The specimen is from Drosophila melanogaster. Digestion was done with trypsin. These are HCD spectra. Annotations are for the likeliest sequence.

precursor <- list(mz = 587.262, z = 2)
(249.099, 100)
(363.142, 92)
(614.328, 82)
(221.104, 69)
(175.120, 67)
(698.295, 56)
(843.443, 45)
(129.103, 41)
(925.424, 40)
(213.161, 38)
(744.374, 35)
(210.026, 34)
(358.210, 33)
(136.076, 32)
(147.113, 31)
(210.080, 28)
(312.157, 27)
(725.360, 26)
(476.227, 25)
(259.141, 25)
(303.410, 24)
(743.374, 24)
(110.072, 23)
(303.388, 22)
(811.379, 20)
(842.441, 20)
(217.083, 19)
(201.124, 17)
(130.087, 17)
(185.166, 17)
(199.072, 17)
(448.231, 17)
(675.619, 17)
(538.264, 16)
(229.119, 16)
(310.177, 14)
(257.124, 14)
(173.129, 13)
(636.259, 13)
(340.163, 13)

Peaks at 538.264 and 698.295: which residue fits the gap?
Taking the difference yields 160.031, in agreement with cysteine (C) with carbamidomethylation, residue mass 160.031.

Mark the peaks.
{"immonium H": 110.07, "y1-18": 129.10, "y1-17": 130.09, "immonium Y": 136.08, "y1": 147.11, "a2": 221.10, "b2": 249.10, "y2": 310.18, "b3": 363.14, "a4": 448.23, "b4": 476.23, "y4": 538.26, "b5": 636.26, "y5": 698.30, "y6": 811.38, "y7": 925.42}

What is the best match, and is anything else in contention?
[-17.0265]-QHNLC[+57.0215]NNYK
Conf.: 0.99
Other contenders: none close